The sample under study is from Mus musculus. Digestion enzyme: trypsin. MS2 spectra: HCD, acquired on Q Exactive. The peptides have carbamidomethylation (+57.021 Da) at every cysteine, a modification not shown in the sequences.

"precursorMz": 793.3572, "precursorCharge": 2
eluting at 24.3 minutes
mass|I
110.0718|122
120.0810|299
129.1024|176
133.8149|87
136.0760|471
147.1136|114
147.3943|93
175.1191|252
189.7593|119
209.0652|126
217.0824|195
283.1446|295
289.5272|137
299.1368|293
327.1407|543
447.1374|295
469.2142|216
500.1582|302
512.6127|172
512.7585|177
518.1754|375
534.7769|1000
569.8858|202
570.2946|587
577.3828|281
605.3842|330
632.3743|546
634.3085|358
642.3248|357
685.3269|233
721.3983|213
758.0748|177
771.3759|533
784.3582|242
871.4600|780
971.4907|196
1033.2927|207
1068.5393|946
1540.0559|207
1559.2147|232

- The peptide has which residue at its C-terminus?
  R, arginine.

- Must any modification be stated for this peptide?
  None.

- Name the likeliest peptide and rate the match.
  1. TDDDAPSLHSETAAR	near certain, 99%

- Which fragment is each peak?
  - 110.07: immonium H
- 175.12: y1
- 217.08: b2
- 447.14: b4
- 500.16: b5-H2O
- 518.18: b5
- 534.78: y10++
- 570.29: y11++
- 685.33: y13++
- 771.38: y7
- 784.36: precursor-H2O++
- 971.49: y9
- 1068.54: y10

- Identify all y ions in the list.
  y1, y7, y9, y10, y11 and y13.

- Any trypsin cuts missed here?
  Zero missed sites.

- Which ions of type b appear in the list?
  b2, b4 and b5.